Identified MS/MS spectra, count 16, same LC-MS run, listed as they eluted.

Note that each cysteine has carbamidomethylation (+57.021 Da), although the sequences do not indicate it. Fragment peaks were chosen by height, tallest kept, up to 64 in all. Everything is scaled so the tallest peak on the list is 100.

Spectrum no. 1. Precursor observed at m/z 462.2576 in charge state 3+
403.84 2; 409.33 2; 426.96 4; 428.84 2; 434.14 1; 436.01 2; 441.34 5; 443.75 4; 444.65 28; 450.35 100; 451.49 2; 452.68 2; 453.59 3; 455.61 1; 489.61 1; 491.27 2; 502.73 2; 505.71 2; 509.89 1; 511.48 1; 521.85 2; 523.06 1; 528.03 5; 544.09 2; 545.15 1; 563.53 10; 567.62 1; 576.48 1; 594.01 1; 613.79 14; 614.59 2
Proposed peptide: GTTALNAGKTVHSK
ID confidence: highly likely
Matched peaks:
- 613.79: y(12)++
- 563.53: y(11)++
- 528.03: y(10)++

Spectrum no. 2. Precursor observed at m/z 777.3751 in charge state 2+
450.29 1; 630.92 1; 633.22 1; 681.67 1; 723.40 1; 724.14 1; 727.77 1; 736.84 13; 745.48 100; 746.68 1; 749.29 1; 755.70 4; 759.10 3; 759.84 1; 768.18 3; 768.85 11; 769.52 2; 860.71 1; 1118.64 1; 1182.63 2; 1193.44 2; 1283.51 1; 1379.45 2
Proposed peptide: NRTPM[+15.9949]ELTYAGER
ID confidence: highly likely
Matched peaks:
- 745.48: b(6)
- 768.18: precursor-H2O++
- 1182.63: y(10)

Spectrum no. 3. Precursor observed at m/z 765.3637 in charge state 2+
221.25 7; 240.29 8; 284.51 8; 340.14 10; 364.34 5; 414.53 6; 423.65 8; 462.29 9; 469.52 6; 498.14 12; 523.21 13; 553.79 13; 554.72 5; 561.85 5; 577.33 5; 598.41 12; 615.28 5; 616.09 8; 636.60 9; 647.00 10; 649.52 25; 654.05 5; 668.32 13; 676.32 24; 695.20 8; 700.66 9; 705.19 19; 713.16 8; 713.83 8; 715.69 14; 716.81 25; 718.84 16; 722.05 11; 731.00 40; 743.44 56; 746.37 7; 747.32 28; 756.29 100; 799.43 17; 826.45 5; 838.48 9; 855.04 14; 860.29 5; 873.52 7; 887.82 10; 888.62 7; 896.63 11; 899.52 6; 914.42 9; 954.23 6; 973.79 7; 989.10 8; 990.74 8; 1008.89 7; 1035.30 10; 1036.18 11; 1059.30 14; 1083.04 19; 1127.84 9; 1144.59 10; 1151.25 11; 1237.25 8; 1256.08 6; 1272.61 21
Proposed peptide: EKQTEDYISGRFG
ID confidence: almost certain
Matched peaks:
- 756.29: precursor-H2O++
- 731.00: b(6)
- 1272.61: y(11)
- 799.43: y(7)
- 523.21: y(5)
- 598.41: b(5)-H2O
- 1144.59: y(10)
- 914.42: y(8)
- 713.16: b(6)-H2O
- 616.09: b(5)
- 240.29: b(2)-H2O

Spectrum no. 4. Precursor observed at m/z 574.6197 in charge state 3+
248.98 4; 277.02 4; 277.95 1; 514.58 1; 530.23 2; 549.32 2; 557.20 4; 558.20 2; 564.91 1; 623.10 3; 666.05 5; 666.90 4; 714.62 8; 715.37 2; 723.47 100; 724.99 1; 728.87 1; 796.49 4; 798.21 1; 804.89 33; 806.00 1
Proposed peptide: IYNSFADSEIYSGKK
ID confidence: highly likely
Matched peaks:
- 723.47: y(13)++
- 804.89: y(14)++
- 277.02: b(2)
- 248.98: a(2)
- 623.10: y(11)++

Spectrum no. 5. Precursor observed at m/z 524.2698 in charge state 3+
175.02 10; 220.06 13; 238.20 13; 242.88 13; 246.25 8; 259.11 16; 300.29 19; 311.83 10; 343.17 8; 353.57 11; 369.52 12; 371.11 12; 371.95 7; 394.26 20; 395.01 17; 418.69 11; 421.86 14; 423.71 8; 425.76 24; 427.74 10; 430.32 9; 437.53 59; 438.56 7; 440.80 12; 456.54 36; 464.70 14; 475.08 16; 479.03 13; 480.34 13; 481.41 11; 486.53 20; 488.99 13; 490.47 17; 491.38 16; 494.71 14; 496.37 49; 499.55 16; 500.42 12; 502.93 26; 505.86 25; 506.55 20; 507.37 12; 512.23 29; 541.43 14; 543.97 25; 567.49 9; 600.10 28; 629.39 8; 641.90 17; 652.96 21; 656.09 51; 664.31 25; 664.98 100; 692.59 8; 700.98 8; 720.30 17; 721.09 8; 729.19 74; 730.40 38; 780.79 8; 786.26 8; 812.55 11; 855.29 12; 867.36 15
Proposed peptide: IEELNVGSMAHSVGK
ID confidence: highly likely
Matched peaks:
- 664.98: y(13)++
- 729.19: y(7) or y(14)++
- 437.53: y(9)++
- 543.97: y(11)++
- 421.86: b(8)++

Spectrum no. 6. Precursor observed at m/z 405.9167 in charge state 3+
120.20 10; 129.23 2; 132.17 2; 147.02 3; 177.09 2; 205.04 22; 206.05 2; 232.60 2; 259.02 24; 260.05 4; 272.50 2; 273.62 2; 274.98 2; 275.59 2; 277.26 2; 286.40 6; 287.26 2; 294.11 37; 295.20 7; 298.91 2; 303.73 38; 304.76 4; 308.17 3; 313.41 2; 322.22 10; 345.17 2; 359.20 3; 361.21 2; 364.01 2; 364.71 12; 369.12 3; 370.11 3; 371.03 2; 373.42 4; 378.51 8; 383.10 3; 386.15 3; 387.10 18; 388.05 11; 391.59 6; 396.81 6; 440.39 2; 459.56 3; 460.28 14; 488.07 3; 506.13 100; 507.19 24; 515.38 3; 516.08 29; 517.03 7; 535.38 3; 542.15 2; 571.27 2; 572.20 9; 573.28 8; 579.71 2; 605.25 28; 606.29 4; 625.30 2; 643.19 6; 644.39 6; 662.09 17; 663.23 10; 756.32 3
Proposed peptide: GKSIGEAISILK
ID confidence: almost certain
Matched peaks:
- 516.08: y(10)++
- 387.10: y(7)++ or y(11)+++
- 460.28: y(4)
- 322.22: b(7)++
- 572.20: b(6)
- 643.19: b(7)
- 386.15: b(4)
- 535.38: b(11)++
- 147.02: y(1)
- 756.32: b(8)
- 369.12: b(4)-NH3

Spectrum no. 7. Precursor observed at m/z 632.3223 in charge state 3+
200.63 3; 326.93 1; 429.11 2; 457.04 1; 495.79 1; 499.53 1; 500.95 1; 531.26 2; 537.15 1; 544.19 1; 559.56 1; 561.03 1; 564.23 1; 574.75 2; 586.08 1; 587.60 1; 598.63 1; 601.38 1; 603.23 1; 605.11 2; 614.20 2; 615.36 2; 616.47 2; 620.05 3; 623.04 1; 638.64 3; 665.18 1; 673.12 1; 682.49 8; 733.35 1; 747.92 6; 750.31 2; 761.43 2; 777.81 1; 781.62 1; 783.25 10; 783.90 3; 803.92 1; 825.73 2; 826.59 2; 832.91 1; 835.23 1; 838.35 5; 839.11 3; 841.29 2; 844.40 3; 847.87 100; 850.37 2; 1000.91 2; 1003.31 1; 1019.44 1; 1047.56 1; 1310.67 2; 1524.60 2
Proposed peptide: SIEAMSEDGTFELLPKK
ID confidence: highly likely
Matched peaks:
- 847.87: y(15)++
- 783.25: y(14)++
- 682.49: y(12)++
- 747.92: y(13)++
- 638.64: y(11)++

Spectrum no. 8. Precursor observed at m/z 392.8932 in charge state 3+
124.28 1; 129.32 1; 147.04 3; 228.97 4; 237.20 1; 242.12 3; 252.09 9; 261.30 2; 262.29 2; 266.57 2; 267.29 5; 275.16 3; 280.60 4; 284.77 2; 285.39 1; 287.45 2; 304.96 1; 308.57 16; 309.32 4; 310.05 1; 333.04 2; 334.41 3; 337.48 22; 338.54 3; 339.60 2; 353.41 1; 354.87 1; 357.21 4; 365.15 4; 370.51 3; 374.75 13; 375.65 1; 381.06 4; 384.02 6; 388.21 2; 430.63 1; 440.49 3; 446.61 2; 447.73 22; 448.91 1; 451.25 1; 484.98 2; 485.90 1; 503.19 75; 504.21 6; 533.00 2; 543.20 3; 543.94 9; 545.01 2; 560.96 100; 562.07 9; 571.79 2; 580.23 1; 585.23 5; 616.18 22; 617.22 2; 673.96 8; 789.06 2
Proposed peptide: NGIYIIDLQK
ID confidence: almost certain
Matched peaks:
- 560.96: b(5)
- 503.19: y(4) or y(8)++
- 337.48: b(6)++
- 447.73: b(4)
- 616.18: y(5)
- 308.57: y(5)++
- 562.07: b(5) M+1
- 252.09: y(4)++
- 365.15: y(6)++
- 147.04: y(1)
- 789.06: b(7)
- 617.22: y(5) M+1
- 448.91: b(4) M+1

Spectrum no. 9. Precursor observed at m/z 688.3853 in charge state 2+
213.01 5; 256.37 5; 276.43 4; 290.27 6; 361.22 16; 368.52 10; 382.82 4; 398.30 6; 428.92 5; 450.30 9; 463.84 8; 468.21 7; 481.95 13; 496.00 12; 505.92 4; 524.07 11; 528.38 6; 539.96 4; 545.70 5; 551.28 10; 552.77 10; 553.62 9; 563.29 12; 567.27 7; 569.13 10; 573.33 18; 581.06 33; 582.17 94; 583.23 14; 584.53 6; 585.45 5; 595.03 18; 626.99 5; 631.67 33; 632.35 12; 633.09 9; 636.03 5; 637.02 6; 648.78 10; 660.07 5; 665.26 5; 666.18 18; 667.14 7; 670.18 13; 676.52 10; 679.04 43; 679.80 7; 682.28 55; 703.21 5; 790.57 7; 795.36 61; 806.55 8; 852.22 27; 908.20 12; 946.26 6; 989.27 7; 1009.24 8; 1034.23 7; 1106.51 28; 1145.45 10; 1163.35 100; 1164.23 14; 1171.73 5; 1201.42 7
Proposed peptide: IVGPTLLSAYADR
ID confidence: almost certain
Matched peaks:
- 1163.35: y(11)
- 582.17: y(11)++
- 795.36: y(7)
- 682.28: y(6)
- 679.04: precursor-H2O++
- 581.06: b(6)
- 631.67: y(12)++
- 1106.51: y(10)
- 852.22: b(9)
- 595.03: y(5)
- 573.33: y(11)-H2O++
- 361.22: y(3)
- 1164.23: y(11) M+1
- 908.20: y(8)
- 563.29: b(6)-H2O
- 524.07: y(4)
- 1145.45: y(11)-H2O
- 1009.24: y(9)
- 468.21: b(5)
- 1201.42: b(12)
- 398.30: y(7)++
- 213.01: b(2)
- 505.92: y(4)-H2O

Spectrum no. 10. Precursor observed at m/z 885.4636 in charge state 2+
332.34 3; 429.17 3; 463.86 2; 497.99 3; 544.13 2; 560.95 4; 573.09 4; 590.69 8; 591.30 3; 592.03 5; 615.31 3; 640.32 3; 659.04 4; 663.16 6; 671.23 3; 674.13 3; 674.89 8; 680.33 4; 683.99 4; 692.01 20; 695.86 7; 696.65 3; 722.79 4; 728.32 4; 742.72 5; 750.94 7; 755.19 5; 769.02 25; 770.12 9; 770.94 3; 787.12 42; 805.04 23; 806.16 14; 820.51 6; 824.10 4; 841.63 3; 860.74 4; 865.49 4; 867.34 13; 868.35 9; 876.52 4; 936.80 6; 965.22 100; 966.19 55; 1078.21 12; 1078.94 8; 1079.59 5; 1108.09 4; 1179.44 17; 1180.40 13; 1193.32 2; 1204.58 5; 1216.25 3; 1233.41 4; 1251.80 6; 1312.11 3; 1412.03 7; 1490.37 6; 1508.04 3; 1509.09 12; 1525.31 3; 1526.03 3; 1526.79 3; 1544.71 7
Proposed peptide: LFASTATLPANEYFPK
ID confidence: almost certain
Matched peaks:
- 965.22: y(8)
- 966.19: y(8) M+1
- 787.12: b(8)-H2O
- 805.04: b(8)
- 692.01: b(7)
- 1179.44: y(10)
- 806.16: b(8) M+1
- 1180.40: y(10) M+1
- 1078.21: y(9)
- 755.19: y(14)++
- 573.09: b(6)-H2O
- 1233.41: y(11)-NH3
- 674.13: b(7)-H2O
- 1216.25: b(12)

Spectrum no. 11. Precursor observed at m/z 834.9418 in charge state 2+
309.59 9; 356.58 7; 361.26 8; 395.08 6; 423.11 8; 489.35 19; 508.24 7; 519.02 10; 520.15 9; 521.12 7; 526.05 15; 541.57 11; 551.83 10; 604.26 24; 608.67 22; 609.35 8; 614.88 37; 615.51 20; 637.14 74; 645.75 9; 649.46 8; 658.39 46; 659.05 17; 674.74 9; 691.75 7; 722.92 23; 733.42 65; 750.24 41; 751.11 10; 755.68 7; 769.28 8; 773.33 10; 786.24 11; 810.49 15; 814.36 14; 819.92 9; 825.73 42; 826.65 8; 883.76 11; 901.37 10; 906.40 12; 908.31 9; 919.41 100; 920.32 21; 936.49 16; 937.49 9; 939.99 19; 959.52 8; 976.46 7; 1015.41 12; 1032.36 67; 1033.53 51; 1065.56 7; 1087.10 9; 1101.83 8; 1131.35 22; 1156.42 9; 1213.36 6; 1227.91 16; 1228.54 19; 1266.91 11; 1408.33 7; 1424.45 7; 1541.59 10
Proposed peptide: [-17.0265]-QIESPVLWEDSVRK
ID confidence: highly likely
Matched peaks:
- 919.41: y(7)
- 637.14: b(6)
- 1032.36: y(8)
- 733.42: y(6)
- 1033.53: y(8) M+1
- 658.39: y(11)++
- 825.73: precursor-H2O++
- 750.24: b(7)
- 614.88: y(10)++
- 604.26: y(5)
- 722.92: y(12)++
- 1131.35: y(9)
- 920.32: y(7) M+1
- 489.35: y(4)
- 1228.54: y(10)
- 936.49: b(8)
- 1015.41: y(8)-NH3
- 901.37: y(7)-H2O
- 751.11: b(7) M+1
- 937.49: b(8) M+1
- 423.11: b(4)-H2O
- 609.35: a(6)
- 1065.56: b(9)

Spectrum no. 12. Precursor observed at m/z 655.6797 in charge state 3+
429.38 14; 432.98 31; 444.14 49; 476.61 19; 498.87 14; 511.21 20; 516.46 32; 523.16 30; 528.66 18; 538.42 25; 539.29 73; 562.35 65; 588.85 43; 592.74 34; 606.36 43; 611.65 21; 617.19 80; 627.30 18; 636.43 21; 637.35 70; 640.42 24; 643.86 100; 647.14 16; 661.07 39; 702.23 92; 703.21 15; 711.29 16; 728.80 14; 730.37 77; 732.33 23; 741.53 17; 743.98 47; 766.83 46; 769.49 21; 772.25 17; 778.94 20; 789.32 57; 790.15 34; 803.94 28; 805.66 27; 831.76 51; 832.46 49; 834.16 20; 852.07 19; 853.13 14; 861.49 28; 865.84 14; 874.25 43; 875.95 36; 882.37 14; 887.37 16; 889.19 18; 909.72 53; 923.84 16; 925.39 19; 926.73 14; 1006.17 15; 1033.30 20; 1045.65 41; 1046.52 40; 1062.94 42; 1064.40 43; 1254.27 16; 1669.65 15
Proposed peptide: VALFGCGVTTGLGAVENTAK
ID confidence: highly likely
Matched peaks:
- 643.86: b(14)-H2O++
- 702.23: b(15)++
- 617.19: b(13)++
- 562.35: y(5)
- 789.32: y(8)
- 909.72: b(19)++
- 766.83: b(16)++
- 588.85: b(12)++
- 874.25: b(18)++
- 661.07: y(6)
- 790.15: y(8) M+1
- 432.98: y(4)
- 523.16: b(11)-H2O++
- 732.33: y(7)
- 772.25: y(8)-NH3
- 887.37: b(9)-H2O

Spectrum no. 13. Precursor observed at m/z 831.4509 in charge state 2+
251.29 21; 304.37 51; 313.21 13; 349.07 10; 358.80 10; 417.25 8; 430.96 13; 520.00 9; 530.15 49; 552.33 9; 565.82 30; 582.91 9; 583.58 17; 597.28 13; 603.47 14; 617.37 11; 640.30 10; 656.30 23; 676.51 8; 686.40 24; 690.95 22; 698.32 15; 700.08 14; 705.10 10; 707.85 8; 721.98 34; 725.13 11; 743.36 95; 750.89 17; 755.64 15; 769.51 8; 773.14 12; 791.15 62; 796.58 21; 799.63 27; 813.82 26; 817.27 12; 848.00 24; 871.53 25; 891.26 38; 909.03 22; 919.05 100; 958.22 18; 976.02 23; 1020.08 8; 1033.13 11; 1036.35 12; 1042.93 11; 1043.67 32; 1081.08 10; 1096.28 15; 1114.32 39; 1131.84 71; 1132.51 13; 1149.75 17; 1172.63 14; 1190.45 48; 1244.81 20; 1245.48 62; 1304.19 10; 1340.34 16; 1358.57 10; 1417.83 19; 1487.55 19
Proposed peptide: STAVLFGDGAGGVLLER
ID confidence: almost certain
Matched peaks:
- 743.36: y(7)
- 1245.48: b(14)
- 791.15: b(8)
- 530.15: y(4)
- 1190.45: y(12)
- 1114.32: b(13)-H2O
- 1043.67: y(11)
- 871.53: y(9)
- 686.40: y(6)
- 1487.55: b(16)
- 958.22: b(11)-H2O
- 1132.51: b(13)
- 773.14: b(8)-H2O
- 358.80: b(4)
- 1358.57: b(15)
- 417.25: y(3)

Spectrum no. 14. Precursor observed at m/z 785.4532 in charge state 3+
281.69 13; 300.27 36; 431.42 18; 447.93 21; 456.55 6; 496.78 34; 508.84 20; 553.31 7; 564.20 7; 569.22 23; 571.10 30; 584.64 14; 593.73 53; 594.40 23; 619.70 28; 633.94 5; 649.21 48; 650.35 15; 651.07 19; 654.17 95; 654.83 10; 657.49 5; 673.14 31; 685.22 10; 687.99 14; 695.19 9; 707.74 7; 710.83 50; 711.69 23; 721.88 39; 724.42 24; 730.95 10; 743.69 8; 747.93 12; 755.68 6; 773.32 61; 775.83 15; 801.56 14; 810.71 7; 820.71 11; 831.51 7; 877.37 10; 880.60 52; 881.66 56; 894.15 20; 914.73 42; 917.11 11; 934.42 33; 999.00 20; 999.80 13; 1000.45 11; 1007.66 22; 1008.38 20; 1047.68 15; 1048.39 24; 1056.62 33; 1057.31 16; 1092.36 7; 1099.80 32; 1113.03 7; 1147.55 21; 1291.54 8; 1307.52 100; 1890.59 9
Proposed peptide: VAAPVGVVAGIIPTTNPTSTTIFK
ID confidence: highly likely
Matched peaks:
- 1307.52: y(12)
- 654.17: y(12)++
- 880.60: y(17)++
- 710.83: y(13)++
- 721.88: b(16)-H2O++
- 934.42: b(11)
- 594.40: b(7)
- 447.93: y(8)++
- 1008.38: y(9)
- 894.15: y(8)
- 1057.31: y(21)++
- 1047.68: b(12)
- 730.95: b(16)++
- 877.37: y(8)-NH3
- 831.51: y(16)++

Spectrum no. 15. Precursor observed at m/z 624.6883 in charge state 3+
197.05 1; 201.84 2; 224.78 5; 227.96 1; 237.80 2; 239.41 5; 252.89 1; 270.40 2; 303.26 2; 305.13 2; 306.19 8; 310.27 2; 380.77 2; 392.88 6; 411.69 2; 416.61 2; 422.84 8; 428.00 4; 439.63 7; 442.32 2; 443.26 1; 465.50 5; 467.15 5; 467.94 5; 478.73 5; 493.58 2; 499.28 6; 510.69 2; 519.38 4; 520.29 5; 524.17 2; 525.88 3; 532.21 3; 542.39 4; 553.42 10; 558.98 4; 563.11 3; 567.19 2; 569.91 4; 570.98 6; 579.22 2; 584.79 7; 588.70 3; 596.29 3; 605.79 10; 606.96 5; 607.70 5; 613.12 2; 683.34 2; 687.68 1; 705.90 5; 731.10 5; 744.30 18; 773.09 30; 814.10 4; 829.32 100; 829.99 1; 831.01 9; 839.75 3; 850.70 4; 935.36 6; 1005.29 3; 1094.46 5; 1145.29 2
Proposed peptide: TLLGLNDESLISELAKR
ID confidence: highly likely
Matched peaks:
- 829.32: y(15)++
- 773.09: y(14)++
- 744.30: y(13)++
- 553.42: y(15)+++
- 465.50: y(8)++
- 303.26: y(2)

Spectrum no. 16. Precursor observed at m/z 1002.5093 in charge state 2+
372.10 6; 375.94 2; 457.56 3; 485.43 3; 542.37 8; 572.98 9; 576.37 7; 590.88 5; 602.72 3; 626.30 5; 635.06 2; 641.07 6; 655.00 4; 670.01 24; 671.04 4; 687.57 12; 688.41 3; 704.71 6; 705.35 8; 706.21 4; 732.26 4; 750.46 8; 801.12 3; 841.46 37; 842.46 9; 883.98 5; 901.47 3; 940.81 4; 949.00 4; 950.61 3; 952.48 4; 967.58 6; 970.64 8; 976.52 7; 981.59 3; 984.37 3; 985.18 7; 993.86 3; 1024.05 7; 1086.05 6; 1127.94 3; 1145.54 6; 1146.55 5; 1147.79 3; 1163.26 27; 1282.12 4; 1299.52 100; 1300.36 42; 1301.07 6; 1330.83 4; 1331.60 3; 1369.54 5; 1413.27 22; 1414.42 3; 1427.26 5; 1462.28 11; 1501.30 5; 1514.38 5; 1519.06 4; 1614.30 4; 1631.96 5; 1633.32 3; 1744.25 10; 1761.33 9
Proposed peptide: M[+15.9949]INDTNPDFVWIGLGAPK
ID confidence: highly likely
Matched peaks:
- 1299.52: y(12)
- 1300.36: y(12) M+1
- 841.46: y(8)
- 1163.26: b(10)
- 572.98: b(5)-H2O
- 842.46: y(8) M+1
- 705.35: b(6)
- 542.37: y(6)
- 1145.54: b(10)-H2O
- 372.10: y(4)
- 706.21: b(6) M+1
- 485.43: y(5)

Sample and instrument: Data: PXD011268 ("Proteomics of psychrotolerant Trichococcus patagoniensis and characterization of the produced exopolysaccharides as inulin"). The sample was obtained from Trichococcus patagoniensis. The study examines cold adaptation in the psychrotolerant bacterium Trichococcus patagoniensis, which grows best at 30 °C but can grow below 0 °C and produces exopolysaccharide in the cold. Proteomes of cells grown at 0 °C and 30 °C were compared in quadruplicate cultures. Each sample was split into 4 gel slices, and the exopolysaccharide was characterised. The protein sample was treated with trypsin for digestion. Spectra from LTQ Orbitrap, fragmentation method CID. Fragment m/z values are accurate only to about 0.5.